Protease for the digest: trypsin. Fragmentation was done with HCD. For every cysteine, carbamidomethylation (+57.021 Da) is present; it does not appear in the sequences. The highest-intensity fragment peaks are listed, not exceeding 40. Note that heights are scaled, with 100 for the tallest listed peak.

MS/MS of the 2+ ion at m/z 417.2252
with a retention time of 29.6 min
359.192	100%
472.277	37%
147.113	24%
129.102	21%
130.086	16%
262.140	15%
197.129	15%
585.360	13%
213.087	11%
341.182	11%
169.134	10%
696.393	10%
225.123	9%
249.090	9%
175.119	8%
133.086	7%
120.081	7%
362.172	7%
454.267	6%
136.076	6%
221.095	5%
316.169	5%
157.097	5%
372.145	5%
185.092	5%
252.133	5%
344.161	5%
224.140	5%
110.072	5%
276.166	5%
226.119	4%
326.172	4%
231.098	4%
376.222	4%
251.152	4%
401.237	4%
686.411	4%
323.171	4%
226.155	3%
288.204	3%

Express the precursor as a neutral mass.
Neutral mass: 832.436 Da; formula: (m/z − 1.00728) × 2.

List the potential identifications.
  M[+15.9949]TILPDK (0.99)

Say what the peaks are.
359.192	y3+
472.277	y4+
147.113	y1+
129.102	y1-H2O+
130.086	y1-NH3+
262.140	y2+
585.360	y5+
213.087	int. PD
341.182	y3-H2O+
249.090	b2+
362.172	b3+
454.267	y4-H2O+
221.095	a2+
185.092	b2-CH4SO+
344.161	b3-H2O+
326.172	int. LPD
686.411	y6+

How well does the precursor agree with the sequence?
We calculate m/z 417.2255, so the error is -0.7 ppm.

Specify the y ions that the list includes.
y1, y2, y3, y4, y5 and y6.

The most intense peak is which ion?
m/z: 359.192 | Ion: y3+ | Description: the last 3 residues (PDK), charge 1+

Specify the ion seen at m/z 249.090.
That's b2+ at m/z 249.090, in other words the first 2 residues (MT), charge 1+.